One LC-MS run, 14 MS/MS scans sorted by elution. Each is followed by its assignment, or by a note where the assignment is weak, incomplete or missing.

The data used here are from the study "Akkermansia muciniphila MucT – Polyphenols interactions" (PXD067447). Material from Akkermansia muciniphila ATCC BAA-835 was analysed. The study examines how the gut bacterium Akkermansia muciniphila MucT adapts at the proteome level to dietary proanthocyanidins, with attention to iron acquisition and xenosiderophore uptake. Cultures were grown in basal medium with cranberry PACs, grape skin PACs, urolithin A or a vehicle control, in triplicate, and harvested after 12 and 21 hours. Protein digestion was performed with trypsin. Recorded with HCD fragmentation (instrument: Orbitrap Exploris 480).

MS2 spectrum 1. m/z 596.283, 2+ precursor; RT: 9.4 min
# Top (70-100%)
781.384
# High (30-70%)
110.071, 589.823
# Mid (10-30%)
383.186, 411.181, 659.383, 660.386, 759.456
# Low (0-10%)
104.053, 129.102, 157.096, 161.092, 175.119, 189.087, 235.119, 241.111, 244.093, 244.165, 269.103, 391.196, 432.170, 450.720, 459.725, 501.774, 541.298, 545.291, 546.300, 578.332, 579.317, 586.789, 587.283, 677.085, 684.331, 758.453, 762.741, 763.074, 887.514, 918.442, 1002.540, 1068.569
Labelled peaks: y1 +R (175.119), y6 (684.331), y7 +P (781.384), y7^2+ (391.196), y8 +H (918.442), y8^2+ (459.725), b4 (411.181), y8-18^2+ (450.720), a4 (383.186), int HP (235.119), Imm-M (104.053), Imm-H (110.071)
Ranking: {"AAMHPGTTSYR": 0.90}
Likely interfering peptide: TSDQVLADRGK/2 at m/z 595.31, with b2 (189.087), b4 (432.170), y5 (546.300), y6 (659.383), y7 (758.453)

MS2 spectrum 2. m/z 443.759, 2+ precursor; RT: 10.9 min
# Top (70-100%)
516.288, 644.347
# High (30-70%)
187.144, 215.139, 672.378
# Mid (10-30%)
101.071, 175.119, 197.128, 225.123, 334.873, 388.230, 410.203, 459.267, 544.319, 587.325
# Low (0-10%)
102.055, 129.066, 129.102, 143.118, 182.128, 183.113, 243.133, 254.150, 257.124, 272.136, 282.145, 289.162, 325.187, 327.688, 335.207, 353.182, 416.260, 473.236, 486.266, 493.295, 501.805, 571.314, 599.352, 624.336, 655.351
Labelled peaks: y1 +R (175.119), y3 +QI (416.260), y4 +Q (544.319), y5 +Q (672.378), b2 +TI (215.139), y5-17 (655.351), b2-18 (197.128), b3-18 (325.187), a2 (187.144), Imm-Q (101.071)
Ranking: {"TIQQQIR": 0.99}
Likely interfering peptide: ELGAGAVNR/2 at m/z 443.74, with b2 (243.133), y2 (289.162), y3 (388.230), y4 (459.267), y5 (516.288), y6 (587.325), y7 (644.347)

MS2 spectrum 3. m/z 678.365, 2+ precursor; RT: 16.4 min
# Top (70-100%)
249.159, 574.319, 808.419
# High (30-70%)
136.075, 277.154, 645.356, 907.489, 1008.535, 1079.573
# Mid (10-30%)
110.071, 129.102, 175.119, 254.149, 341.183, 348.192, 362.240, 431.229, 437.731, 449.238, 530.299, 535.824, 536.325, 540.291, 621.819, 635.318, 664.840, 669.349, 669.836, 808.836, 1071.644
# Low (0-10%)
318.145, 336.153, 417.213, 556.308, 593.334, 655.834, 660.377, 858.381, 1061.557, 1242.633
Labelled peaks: y3 +KSK (362.240), y5 +PD (574.319), y6 +A (645.356), y7 +Y (808.419), y8 +V (907.489), y9 +T (1008.535), y10 +A (1079.573), y10^2+ (540.291), y11 +Y (1242.633), y11^2+ (621.819), b2 +LY (277.154), b3 +A (348.192), b4 +T (449.238), y1-18 (129.102), y5-18 (556.308), y10-18 (1061.557), b4-18 (431.229), b5-18 (530.299), a2 (249.159), int YAT-18 (318.145), int YAT (336.153), int PDK (341.183), Imm-Y (136.075)
Ranking: {"LYATVYAPDKSK": 0.99}

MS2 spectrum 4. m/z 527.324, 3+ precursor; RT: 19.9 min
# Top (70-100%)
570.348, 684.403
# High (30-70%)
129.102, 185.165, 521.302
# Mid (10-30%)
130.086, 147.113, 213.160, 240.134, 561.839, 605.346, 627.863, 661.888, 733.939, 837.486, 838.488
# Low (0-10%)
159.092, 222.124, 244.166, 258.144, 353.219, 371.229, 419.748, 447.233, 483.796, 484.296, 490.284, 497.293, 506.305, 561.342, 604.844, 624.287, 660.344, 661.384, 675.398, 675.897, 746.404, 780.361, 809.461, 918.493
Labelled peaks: y1 +K (147.113), y10^2+ (570.348), y11^2+ +D (627.863), y12^2+ +L (684.403), y13^2+ +V (733.939), b2 +IV (213.160), y1-18 (129.102), y1-17 (130.086), y2-17 (258.144), y3-17 (371.229), y10-18^2+ (561.342), y10-17^2+ (561.839), y12-18^2+ (675.398), y12-17^2+ (675.897), a2 (185.165)
Ranking: {"IVLDPALRGKELQK": 0.90}

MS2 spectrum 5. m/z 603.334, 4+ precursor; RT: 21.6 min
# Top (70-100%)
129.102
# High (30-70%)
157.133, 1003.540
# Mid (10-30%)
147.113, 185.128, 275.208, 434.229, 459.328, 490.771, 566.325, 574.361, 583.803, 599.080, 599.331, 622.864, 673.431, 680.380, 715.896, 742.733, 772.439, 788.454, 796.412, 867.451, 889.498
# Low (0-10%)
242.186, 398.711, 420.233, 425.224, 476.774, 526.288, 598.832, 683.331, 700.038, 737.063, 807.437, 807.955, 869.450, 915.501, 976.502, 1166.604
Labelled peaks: y1 +K (147.113), y2 +K (275.208), y4 +AL (459.328), y5 +D (574.361), y7 +DV (788.454), y8 +T (889.498), y9 +N (1003.540), y10^2+ +K (566.325), y11^2+ +L (622.864), y12^2+ +D (680.380), y13^2+ +A (715.896), y14^2+ +L (772.439), y15^2+ +A (807.955), y18^2+ +GGT (915.501), y20^3+ +MH (700.038), y21^3+ +K (742.733), b2 +AL (185.128), b8 (796.412), b8^2+ (398.711), b9 +A (867.451), b9^2+ (434.229), b10^2+ +L (490.771), b11^2+ +A (526.288), b12 +D (1166.604), b12^2+ (583.803), b17^2+ (869.450), b19^2+ +VD (976.502), y1-18 (129.102), b9-18^2+ (425.224), a2 (157.133), precursor-18^4+ (598.832), precursor-17^4+ (599.080), int LK (242.186), precursor-17^4+ isotope (599.331)
Ranking: {"ALKMHGGTALADLKNTDVDALKK": 0.99}

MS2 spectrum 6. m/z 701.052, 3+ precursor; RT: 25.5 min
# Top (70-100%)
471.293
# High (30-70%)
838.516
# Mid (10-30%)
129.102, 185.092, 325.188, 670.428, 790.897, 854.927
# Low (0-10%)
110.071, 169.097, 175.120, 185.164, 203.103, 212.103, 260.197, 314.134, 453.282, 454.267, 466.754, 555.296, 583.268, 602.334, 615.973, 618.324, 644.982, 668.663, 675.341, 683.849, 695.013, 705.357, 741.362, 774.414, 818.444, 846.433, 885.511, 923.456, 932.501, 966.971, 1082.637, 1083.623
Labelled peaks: y1 +R (175.120), y6 (670.428), y8 +PA (838.516), y10 +PF (1082.637), y16^2+ (885.511), b2 +TT (203.103), b2-18 (185.092), b3-18 (314.134)
Ranking: {"TTEPYGKKNPFPAPVLSVR": 0.90}

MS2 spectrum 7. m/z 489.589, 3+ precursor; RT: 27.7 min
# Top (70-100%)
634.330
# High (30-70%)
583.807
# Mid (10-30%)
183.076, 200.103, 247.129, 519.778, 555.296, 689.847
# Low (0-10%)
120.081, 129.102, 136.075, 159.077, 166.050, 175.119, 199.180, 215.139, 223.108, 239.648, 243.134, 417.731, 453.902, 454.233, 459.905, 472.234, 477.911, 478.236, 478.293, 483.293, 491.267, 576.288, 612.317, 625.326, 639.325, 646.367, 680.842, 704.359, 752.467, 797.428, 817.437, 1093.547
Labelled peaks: y1 +R (175.119), y3 +FR (478.293), y3^2+ (239.648), y6^2+ +LQD (417.731), y7^2+ +F (491.267), y8^2+ +G (519.778), y9^2+ +A (555.296), y10^2+ +G (583.807), y11^2+ +T (634.330), b2 +AQ (200.103), y4-17 (576.288), y6-17 (817.437), y11-18^2+ (625.326), y12-17^2+ (689.847), b2-17 (183.076), int TG (159.077), Imm-F (120.081)
Ranking: {"AQTGAGFLQDFRR": 0.99}

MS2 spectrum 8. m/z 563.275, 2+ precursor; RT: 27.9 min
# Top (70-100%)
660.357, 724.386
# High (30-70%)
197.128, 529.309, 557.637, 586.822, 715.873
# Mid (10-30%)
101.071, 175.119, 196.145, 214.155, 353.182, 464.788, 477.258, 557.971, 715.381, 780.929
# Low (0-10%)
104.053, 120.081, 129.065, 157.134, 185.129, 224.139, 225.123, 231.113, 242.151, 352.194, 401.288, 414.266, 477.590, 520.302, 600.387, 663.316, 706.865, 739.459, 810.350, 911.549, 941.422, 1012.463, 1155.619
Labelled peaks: y6 (663.316), y8 +MF (941.422), y9 +A (1012.463), b2 +IA (185.129), a2 (157.134), Imm-M (104.053), Imm-F (120.081)
Ranking: {"IAMFCNVEAK": 0.90}

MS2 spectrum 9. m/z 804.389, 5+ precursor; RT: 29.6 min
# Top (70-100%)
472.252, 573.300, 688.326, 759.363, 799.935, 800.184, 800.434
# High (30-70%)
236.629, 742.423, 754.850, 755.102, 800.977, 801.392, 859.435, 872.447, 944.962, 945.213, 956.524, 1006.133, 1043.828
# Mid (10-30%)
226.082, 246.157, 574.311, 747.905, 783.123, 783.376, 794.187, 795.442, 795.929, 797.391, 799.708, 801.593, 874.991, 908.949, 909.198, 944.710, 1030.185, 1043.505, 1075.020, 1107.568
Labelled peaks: y2 +AR (246.157), y4 +PE (472.252), y4^2+ (236.629), y5 +T (573.300), y6 +D (688.326), y7 +A (759.363), y8 +I (872.447), y14^2+ (859.435), b2-17 (226.082), precursor-17^5+ (800.977)
Ranking: {"QNGSGQMDLFEERHLKTVDDFRHEYIIADTPEAR": 0.60, "none of these": 0.40}

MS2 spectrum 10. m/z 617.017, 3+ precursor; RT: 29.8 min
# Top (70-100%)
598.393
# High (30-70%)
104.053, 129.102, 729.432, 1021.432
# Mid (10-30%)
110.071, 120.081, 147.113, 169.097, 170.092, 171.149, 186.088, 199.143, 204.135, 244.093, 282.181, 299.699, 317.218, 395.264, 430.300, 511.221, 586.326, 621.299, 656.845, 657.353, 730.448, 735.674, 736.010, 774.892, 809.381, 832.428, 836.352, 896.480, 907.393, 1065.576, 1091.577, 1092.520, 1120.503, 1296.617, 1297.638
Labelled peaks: y5 (621.299), y7 +ST (809.381), y12 (1296.617), b2 +VV (199.143), b6-17^2+ (317.218), a2 (171.149), Imm-F (120.081)
Ranking: {"VVLLKPSFGVSTPDAYR": 0.90}
Likely interfering peptide: ANSFRDSENVMPALLGK/3 at m/z 616.98, with y1 (147.113), b2 (186.088), y2 (204.135), y4 (430.300), y6 (598.393), y7 (729.432), b8 (907.393), b9 (1021.432), b10 (1120.503)

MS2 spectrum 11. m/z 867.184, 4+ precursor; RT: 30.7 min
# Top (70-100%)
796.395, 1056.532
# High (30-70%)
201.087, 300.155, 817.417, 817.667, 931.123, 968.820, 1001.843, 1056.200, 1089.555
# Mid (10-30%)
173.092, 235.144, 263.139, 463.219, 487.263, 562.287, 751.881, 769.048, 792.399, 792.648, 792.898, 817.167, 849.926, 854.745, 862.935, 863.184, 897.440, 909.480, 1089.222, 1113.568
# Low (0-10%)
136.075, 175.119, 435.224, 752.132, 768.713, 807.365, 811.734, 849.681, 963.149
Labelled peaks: y1 +R (175.119), y12^2+ (849.926), y18^3+ (768.713), y19^3+ +E (811.734), y20^3+ +E (854.745), y21^3+ +K (897.440), y22^3+ +T (931.123), y23^3+ +L (968.820), y24^3+ +V (1001.843), y25^3+ +Y (1056.200), y25^4+ (792.399), y26^3+ +V (1089.222), y26^4+ (817.167), b2 +AE (201.087), b3 +V (300.155), b4 +Y (463.219), b5 +V (562.287), a2 (173.092), a4 (435.224), precursor-17^4+ (862.935), int VY-28 (235.144), int VY (263.139), Imm-Y (136.075), y18^3+ isotope (769.048), y25^4+ isotope (792.648), y25^4+ 2nd isotope (792.898), y26^4+ isotope (817.417), y26^4+ 2nd isotope (817.667), precursor-17^4+ isotope (863.184), y25^3+ isotope (1056.532), y26^3+ isotope (1089.555)
Ranking: {"AEVYVLTKEEGGRHTPFFNNYRPQFYFR": 0.90}

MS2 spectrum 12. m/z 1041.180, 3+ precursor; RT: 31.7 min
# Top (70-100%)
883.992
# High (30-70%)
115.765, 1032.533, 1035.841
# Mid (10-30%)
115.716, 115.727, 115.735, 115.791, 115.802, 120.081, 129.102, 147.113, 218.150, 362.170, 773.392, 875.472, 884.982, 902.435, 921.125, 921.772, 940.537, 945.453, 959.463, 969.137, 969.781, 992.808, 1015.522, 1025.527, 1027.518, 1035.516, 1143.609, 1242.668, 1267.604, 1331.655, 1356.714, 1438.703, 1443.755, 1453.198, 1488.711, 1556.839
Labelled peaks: y1 +K (147.113), y2 +A (218.150), b3 +VFD (362.170), b13^2+ (773.392), y1-18 (129.102), y14-17 (1488.711), precursor-17^3+ (1035.516), Imm-F (120.081), precursor-17^3+ isotope (1035.841)
Ranking: {"VFDVQEAEKRQSQAAAEEVMRQCQAAAK": 0.60, "none of these": 0.40}

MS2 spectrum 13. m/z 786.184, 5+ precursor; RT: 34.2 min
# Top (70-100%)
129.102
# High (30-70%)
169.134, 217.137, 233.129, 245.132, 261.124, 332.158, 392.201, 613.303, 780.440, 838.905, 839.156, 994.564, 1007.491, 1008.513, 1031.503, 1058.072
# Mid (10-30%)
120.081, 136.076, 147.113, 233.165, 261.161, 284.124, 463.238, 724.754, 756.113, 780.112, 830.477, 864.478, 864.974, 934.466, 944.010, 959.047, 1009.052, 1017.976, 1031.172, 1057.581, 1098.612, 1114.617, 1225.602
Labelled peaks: y1 +K (147.113), y9 (1225.602), y9^2+ (613.303), y17^2+ (1017.976), y26^3+ (1007.491), b2 +IM (245.132), b3 +F (392.201), y1-18 (129.102), a2 (217.137), int APD (284.124), int APY (332.158), int MFLA (463.238), Imm-F (120.081), Imm-Y (136.076)
Ranking: {"IMFLAPYAPDAPDFSKKPYTGNGGYPQYHYNIYK": 0.60, "none of these": 0.40}

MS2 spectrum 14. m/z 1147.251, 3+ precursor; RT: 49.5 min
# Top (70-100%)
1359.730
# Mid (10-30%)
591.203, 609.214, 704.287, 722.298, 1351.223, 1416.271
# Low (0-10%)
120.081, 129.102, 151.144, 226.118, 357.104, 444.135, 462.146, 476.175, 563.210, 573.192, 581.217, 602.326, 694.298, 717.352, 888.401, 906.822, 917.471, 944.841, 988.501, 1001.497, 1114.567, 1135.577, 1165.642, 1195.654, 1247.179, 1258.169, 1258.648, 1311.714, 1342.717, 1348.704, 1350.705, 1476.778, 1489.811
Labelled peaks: y6 (602.326), y7 +D (717.352), y9 +SI (917.471), y10 +A (988.501), y11 +F (1135.577), y13 +NV (1348.704), y14 +K (1476.778), y21^2+ (1165.642), y22^2+ +Y (1247.179), y24^2+ +PQ (1359.730), y25^2+ +L (1416.271), y26^2+ +F (1489.811), b5 (462.146), b6 +F (609.214), b7 +L (722.298), y1-18 (129.102), y24-18^2+ (1350.705), y24-17^2+ (1351.223), b4-18 (357.104), b5-18 (444.135), b6-18 (591.203), b7-18 (704.287), a6 (581.217), int PQ (226.118), Imm-F (120.081)
Ranking: {"DDSGSFLPQYQELEIIKKNVFASIDQNGVGK": 0.90}